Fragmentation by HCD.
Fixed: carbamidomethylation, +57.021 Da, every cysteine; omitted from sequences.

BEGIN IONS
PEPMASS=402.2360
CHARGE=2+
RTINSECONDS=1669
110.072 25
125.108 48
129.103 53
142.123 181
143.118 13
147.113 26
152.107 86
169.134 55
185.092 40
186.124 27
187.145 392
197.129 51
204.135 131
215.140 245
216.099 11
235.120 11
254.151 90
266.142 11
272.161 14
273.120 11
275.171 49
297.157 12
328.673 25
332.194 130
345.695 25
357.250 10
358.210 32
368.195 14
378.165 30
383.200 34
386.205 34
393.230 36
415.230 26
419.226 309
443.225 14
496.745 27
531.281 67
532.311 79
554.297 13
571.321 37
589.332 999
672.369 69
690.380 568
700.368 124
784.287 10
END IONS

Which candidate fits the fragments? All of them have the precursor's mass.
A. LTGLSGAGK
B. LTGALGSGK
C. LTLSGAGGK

Option A.

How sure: secure
Labelled peaks: y1 147.11 | y2 204.14 | y3 275.17 | y4 332.19 | y5 419.23 | y6 532.31 | y7 589.33 | y8 690.38 | y8^2 345.70 | b2 215.14 | b3 272.16 | y1-H2O 129.10 | y2-H2O 186.12 | y7-H2O 571.32 | y8-H2O 672.37 | b2-H2O 197.13 | b3-H2O 254.15 | a2 187.15 | p-H2O^2 393.23 | int. SGA 216.10 | int. SGAG 273.12